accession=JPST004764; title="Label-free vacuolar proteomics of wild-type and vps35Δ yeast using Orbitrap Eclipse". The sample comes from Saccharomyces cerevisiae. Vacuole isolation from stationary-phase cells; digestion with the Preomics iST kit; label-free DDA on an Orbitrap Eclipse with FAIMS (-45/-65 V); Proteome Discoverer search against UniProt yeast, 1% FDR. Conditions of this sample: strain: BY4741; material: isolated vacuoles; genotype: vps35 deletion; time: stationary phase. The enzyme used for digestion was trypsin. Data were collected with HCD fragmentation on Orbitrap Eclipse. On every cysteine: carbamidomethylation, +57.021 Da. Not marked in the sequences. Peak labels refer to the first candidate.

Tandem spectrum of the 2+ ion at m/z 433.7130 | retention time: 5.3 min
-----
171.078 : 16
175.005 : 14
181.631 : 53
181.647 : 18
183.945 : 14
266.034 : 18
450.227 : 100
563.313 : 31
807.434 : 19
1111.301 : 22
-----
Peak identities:
ion	m/z
y_4+	450.227
y_5+	563.313
Best match: SDTISTSR (0.90)
PTMs: none | Monoisotopic mass: 865.4141 Da | Error: -3.1 ppm | Explained intensity: 43% | Cleavages seen: 2 of 7 | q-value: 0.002 | Taxon: Saccharomyces cerevisiae | Order not fixed by the main ion series: S1-T3, S5-R8